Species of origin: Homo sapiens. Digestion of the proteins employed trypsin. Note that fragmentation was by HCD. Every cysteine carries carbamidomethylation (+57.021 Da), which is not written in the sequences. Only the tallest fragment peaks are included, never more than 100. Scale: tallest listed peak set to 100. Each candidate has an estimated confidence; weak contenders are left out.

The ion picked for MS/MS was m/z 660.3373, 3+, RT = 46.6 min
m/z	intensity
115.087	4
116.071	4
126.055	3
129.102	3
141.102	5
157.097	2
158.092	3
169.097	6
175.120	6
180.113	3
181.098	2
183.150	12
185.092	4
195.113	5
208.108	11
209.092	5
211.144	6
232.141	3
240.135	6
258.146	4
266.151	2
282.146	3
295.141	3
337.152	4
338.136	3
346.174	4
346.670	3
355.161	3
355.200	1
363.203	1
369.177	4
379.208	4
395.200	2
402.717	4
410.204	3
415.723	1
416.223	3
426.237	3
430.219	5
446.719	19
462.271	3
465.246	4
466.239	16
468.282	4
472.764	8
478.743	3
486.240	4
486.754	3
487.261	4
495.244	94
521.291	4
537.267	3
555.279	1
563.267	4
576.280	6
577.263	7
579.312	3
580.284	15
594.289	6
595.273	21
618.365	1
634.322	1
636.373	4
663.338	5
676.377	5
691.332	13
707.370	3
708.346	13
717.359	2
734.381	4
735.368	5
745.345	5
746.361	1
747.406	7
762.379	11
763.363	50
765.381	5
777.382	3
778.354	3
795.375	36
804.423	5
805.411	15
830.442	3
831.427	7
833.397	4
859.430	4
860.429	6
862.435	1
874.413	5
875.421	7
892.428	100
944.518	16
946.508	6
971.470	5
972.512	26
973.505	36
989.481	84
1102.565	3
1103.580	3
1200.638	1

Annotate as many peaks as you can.
| m/z | ion |
|---|---|
| 175.12 | y1 |
| 232.14 | y2 |
| 379.21 | y3 |
| 466.24 | y4 |
| 580.28 | y5 |
| 708.35 | y6 |
| 795.38 | y7 |
| 892.43 | y8 |
| 446.72 | y8++ |
| 989.48 | y9 |
| 495.24 | y9++ |
| 1102.57 | y10 |
| 355.16 | b3 |
| 158.09 | y1-NH3 |
| 778.35 | y7-NH3 |
| 874.41 | y8-H2O |
| 971.47 | y9-H2O |
| 486.24 | y9-H2O++ |
| 208.11 | b2-H2O |
| 209.09 | b2-NH3 |
| 337.15 | b3-H2O |
| 338.14 | b3-NH3 |
| 465.25 | b4-H2O |
| 594.29 | b5-H2O |
| 595.27 | b5-NH3 |
| 346.17 | b6-H2O++ |
| 346.67 | b6-NH3++ |
| 762.38 | b7-H2O |
| 763.36 | b7-NH3 |
| 859.43 | b8-H2O |
| 430.22 | b8-H2O++ |
| 972.51 | b9-H2O |
| 973.51 | b9-NH3 |
| 141.10 | internal-PA-CO |
| 157.10 | internal-PS-CO |
| 169.10 | internal-PA |
| 183.15 | internal-PL-CO |
| 185.09 | internal-PS |
| 195.11 | internal-PP |
| 211.14 | internal-PL |
| 240.14 | internal-EK-H2O |
| 258.15 | internal-EK |
| 266.15 | internal-PAP |
| 282.15 | internal-PPS |
| 355.20 | internal-PEK |
| 410.20 | internal-PPSQ |
| 426.24 | internal-KEPA |

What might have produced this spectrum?
QPEKEPAPLPPSQNSFGR (99%)

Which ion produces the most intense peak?
m/z 892.428 is assigned as y8, that is, the last 8 residues (PSQNSFGR), charge 1+.

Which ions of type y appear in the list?
y1, y2, y3, y4, y5, y6, y7, y8, y9 and y10.

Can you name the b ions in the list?
b3.

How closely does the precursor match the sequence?
The deviation from the calculated m/z of 660.3376 is -0.4 ppm.